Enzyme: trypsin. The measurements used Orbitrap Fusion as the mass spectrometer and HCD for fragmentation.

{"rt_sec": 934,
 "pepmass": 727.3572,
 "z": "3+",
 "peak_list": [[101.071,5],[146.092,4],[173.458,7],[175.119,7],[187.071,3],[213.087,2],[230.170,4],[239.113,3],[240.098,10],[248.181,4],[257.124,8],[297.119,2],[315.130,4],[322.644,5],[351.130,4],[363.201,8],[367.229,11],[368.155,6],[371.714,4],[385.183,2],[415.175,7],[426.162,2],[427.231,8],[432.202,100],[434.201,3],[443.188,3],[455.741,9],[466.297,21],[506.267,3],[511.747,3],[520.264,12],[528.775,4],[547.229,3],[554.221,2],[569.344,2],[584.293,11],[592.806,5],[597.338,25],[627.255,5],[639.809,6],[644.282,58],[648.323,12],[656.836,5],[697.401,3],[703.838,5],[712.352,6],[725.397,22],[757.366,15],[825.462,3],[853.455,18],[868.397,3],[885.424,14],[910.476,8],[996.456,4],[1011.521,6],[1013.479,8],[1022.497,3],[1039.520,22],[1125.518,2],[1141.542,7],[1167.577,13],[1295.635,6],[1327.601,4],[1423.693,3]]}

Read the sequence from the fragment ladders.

With m/z 727.3572 and charge 3+, the precursor has a neutral mass of 2179.050 Da.

Starting from water plus a proton (19.018), the y series reads from the C-terminus:
y1 175.119: +156.101 = R
y3 432.202: +257.083 = a gap (could be C(+57.02) + P, or E + Q, in either order)
y4 547.229: +115.027 = D
y5 644.282: +97.053 = P
y6 757.366: +113.084 = L/I
y7 885.424: +128.058 = Q
y8 1013.479: +128.055 = Q
y9 1141.542: +128.063 = Q
y11 1327.601: +186.059 = a gap (could be A + D, or E + G, in either order)
Last y ion to whole peptide (MH+): 852.46 = a gap, not read here

Here is the b series, read from the N-terminus and starting from a proton (1.007):
b1 367.229: +366.222 = H with the terminal +229.16
b2 466.297: +99.068 = V
b3 597.338: +131.041 = M
b4 725.397: +128.059 = Q
b5 853.455: +128.058 = Q
b6 910.476: +57.021 = G
b7 1039.520: +129.044 = E
b8 1167.577: +128.057 = Q
b9 1295.635: +128.058 = Q
b10 1423.693: +128.058 = Q

Putting the steps together: [TMT6plex]-HVMQQGEQQQLPD[257.083 Da]R. This is not a full sequence. L = Leu or Ile.

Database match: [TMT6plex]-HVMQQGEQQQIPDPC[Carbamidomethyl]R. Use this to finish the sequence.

Gap 257.083 -> PC[Carbamidomethyl] (257.083)
The peptide's calculated mass is 2179.047 Da.

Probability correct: 99%
Labelled peaks:
175.119,y1 +R
432.202,y3 +PC[Carbamidomethyl]
547.229,y4 +D
644.282,y5 +P
322.644,y5^2
757.366,y6 +I
885.424,y7 +Q
1013.479,y8 +Q
1141.542,y9 +Q
1327.601,y11 +GE
367.229,b1 +[TMT6plex]-H
466.297,b2 +V
597.338,b3 +M
725.397,b4 +Q
363.201,b4^2
853.455,b5 +Q
427.231,b5^2
910.476,b6 +G
455.741,b6^2
1039.520,b7 +E
520.264,b7^2
1167.577,b8 +Q
584.293,b8^2
1295.635,b9 +Q
648.323,b9^2
1423.693,b10 +Q
712.352,b10^2
415.175,y3-NH3
627.255,y5-NH3
868.397,y7-NH3
996.456,y8-NH3
1022.497,b7-NH3
511.747,b7-NH3^2
639.809,b9-NH3^2
703.838,b10-NH3^2
569.344,a3
697.401,a4
825.462,a5
1011.521,a7
187.071,GE internal
213.087,PD internal
257.124,QQ internal
297.119,QGE-H2O internal
315.130,QGE internal
385.183,QQQ internal
443.188,QQGE internal
101.071,immonium Q
230.170,intact tag